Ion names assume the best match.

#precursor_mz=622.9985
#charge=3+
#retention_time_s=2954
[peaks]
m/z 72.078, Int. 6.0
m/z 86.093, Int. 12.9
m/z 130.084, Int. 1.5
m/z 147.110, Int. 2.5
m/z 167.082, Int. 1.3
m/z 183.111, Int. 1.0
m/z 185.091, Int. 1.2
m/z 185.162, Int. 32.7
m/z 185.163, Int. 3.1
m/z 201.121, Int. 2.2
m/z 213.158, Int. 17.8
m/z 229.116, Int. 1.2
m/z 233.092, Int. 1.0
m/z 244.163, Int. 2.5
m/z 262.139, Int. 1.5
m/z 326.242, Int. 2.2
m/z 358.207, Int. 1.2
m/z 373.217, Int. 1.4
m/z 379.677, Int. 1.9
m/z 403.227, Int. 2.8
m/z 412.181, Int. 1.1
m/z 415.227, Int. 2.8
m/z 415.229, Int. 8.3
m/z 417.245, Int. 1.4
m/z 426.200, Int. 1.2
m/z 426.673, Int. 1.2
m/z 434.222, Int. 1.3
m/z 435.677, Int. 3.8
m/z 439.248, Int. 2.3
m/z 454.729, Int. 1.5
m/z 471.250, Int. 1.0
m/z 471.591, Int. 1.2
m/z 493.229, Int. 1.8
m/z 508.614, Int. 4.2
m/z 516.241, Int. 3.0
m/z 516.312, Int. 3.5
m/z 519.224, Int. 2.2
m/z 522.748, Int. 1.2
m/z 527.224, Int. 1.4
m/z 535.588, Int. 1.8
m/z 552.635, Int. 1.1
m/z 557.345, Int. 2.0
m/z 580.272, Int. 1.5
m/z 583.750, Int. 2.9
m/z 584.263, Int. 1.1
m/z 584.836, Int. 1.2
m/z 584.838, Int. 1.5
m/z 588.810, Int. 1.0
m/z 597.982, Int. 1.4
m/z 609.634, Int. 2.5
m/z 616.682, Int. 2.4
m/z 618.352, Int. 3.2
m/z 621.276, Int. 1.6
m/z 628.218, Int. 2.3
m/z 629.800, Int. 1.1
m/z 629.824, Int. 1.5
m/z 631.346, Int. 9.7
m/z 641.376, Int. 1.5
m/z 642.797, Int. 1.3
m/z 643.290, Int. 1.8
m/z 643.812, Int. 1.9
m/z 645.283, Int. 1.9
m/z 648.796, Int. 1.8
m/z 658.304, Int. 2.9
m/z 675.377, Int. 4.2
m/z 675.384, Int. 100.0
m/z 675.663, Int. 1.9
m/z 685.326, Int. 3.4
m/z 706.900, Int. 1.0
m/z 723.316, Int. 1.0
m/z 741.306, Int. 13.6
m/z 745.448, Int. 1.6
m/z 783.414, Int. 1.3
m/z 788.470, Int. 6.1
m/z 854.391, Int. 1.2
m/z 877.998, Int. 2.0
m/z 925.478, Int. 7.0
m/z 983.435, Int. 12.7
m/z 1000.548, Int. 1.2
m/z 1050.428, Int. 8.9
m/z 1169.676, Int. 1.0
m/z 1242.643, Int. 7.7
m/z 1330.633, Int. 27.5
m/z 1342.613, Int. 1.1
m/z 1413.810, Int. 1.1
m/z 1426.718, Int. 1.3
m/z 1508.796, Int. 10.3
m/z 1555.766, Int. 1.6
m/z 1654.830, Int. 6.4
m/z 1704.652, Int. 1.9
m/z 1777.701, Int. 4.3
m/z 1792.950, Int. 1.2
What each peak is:
213.158	b2
1654.830	y14
185.163	a2
244.163	y2
147.110	y1
1555.766	y13
130.084	y1-NH3
1426.718	y12
Candidates:
* IVVEAAC[Carbamidomethyl]EHFKEPLPK: fairly confident, 90%
PTMs: carbamidomethylation on C7
Molecular formula: C85H135N21O24S
Share of listed intensity explained: 9%
Cleavages seen: 5 of 15
Source protein: Uncharacterized protein (CPM_1925, A0A1N5WU17)
Residues: 97-112
Neutral mass: 1865.974 Da
Order taken from the database: I1-V2, A5-L14

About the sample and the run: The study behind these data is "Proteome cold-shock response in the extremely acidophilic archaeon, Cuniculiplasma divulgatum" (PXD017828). Sampled organism(s): Cuniculiplasma divulgatum. Cells bead-beaten in ammonium bicarbonate with protease inhibitors; RapiGest denaturation, DTT/iodoacetamide, overnight trypsin digestion; glycophosphorylase B standard spiked; nanoACQUITY UPLC with SYNAPT G2-Si label-free quantification. Conditions of this sample: strain: S5 (JCM 30642T); material: cells; medium: modified DSMZ medium 88. The proteins had been digested by trypsin.